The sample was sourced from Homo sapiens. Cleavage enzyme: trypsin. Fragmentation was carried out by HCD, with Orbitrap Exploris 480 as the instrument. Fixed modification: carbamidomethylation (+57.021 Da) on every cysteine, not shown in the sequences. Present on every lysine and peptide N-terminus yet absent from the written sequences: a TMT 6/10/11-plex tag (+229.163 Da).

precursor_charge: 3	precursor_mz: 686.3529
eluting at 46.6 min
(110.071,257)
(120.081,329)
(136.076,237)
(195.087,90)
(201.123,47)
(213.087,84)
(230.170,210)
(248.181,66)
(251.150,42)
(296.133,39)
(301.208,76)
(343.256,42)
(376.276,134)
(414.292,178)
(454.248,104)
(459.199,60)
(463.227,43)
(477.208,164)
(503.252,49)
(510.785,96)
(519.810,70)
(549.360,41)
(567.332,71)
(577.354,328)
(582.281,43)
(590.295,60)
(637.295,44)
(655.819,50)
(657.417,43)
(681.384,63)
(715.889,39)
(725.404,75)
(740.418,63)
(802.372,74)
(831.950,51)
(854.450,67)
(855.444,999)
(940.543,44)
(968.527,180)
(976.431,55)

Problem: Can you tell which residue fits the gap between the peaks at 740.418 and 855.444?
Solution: Observed 115.026, residue mass 115.027, matched to aspartate (D).

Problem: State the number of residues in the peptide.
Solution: 16 residues.

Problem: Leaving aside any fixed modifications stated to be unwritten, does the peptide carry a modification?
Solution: No, none.

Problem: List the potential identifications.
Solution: ALYYDLISSPDIHGTY (confidence 99%)

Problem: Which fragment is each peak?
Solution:
- 477.208: y4
- 590.295: y5 +I
- 802.372: y7 +PD
- 976.431: y9 +SS
- 301.208: b1 +A
- 414.292: b2 +L
- 577.354: b3 +Y
- 740.418: b4 +Y
- 855.444: b5 +D
- 968.527: b6 +L
- 459.199: y4-H2O
- 549.360: a3
- 195.087: internal-HG
- 201.123: internal-IS
- 213.087: internal-PD
- 251.150: internal-IH
- 296.133: internal-HGT
- 463.227: internal-PDIH
- 110.071: immonium H
- 136.076: immonium Y
- 230.170: tag ion

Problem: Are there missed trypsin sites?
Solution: No missed sites.

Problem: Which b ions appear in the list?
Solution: b1, b2, b3, b4, b5 and b6.

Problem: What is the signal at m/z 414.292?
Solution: The peak at m/z 414.292 comes from b2, that is, the first 2 residues (AL), charge 1+.

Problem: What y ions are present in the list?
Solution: y4, y5, y7 and y9.